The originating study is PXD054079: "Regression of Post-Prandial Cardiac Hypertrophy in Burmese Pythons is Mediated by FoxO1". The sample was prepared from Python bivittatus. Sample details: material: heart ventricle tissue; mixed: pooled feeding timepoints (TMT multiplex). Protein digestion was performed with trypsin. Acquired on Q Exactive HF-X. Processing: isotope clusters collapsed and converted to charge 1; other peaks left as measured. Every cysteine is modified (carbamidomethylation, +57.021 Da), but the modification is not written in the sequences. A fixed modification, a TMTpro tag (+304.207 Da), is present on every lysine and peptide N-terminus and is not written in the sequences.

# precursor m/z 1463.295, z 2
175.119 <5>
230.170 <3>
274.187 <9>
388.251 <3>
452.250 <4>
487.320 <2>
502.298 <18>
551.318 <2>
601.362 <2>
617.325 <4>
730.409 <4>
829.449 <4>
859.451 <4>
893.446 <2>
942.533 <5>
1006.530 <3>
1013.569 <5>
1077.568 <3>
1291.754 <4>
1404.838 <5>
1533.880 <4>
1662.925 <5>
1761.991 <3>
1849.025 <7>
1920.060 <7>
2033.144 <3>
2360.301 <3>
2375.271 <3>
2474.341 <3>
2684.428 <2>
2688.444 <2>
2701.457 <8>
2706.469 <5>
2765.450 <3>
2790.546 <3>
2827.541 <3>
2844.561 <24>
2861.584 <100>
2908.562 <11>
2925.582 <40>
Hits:
  M[Oxidation]VNNNLASVEELKEIDVEVR - very strong, 99%
Molecular formula: C113[13C]14H215N29[15N]4O42S
Calculated mass: 2924.5774 Da
Explained intensity: 49%
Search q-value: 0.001
From protein: Pyruvate dehydrogenase E1 component subunit alpha (PDHA1, A0A9F5N4L9)
Location: 269-288
Taxon: Python bivittatus
Order not fixed by the main ion series: V17-E18
Ion assignments: [(175.119, "y1"), (274.187, "y2"), (502.298, "y4"), (617.325, "y5"), (730.409, "y6"), (859.451, "y7"), (1291.754, "y8"), (1404.838, "y9"), (1533.880, "y10"), (1662.925, "y11"), (1761.991, "y12"), (1849.025, "y13"), (1920.060, "y14"), (2033.144, "y15"), (2375.271, "y18"), (2474.341, "y19"), (452.250, "b1"), (551.318, "b2"), (893.446, "b5"), (1006.530, "b6"), (1077.568, "b7"), (487.320, "b2-CH4SO"), (601.362, "b3-CH4SO"), (829.449, "b5-CH4SO"), (942.533, "b6-CH4SO"), (1013.569, "b7-CH4SO"), (2360.301, "b16-CH4SO"), (2925.582, "precursor")]